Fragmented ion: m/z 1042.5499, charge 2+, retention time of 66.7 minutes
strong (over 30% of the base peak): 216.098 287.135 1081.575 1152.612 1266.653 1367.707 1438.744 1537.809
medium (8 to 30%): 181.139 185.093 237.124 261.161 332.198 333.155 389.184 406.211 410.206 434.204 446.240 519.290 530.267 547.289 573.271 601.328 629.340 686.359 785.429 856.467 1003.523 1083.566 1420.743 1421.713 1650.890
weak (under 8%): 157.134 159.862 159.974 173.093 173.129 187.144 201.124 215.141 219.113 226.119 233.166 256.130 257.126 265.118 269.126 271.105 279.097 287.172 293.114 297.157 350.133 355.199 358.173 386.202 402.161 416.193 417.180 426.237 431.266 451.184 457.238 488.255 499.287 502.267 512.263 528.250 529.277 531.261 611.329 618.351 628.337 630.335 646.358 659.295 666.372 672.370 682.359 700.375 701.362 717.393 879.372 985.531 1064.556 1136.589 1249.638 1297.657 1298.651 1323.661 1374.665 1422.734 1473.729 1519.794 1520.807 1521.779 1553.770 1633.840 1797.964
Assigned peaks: 181.139 (y1) | 410.206 (y3) | 573.271 (y4) | 686.359 (y5) | 785.429 (y6) | 856.467 (y7) | 1081.575 (y9) | 1152.612 (y10) | 1266.653 (y11) | 1367.707 (y12) | 1438.744 (y13) | 1537.809 (y14) | 1650.890 (y15) | 1797.964 (y16) | 216.098 (b2) | 287.135 (b3) | 434.204 (b4) | 547.289 (b5) | 646.358 (b6) | 717.393 (b7) | 1003.523 (b10) | 1064.556 (y9-NH3) | 1249.638 (y11-NH3) | 1420.743 (y13-H2O) | 1421.713 (y13-NH3) | 1519.794 (y14-H2O) | 269.126 (b3-H2O) | 416.193 (b4-H2O) | 417.180 (b4-NH3) | 529.277 (b5-H2O) | 530.267 (b5-NH3) | 700.375 (b7-NH3) | 406.211 (a4) | 519.290 (a5) | 173.093 (internal AT) | 219.113 (internal AF) | 226.119 (internal PQ) | 233.166 (internal FL-CO) | 261.161 (internal FL) | 297.157 (internal APQ) | 332.198 (internal AFL) | 333.155 (internal NAF) | 358.173 (internal ATNA) | 386.202 (internal VATN) | 431.266 (internal AFLV) | 446.240 (internal NAFL) | 672.370 (internal PQAVLY) | 1520.807 (y14-H2O 13C)
Leading candidate: TNAFLVATNAPQAVLYNDR[+6.0201] [98%]
Mods: a heavy SILAC label on R19
Calculated mass: 2083.0794 Da
Mass error: +2.8 ppm
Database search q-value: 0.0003
Species: Homo sapiens
Observed mass: 2083.085 Da

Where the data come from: In terms of species, the sample is from Homo sapiens. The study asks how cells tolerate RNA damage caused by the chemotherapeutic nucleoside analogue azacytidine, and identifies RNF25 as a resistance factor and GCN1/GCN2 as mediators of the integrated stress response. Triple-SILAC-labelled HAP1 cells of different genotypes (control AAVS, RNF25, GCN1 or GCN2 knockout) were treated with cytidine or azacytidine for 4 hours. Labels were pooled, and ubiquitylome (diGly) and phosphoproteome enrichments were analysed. Proteolysis: trypsin. Spectra were acquired by HCD fragmentation; the instrument was Q Exactive Plus.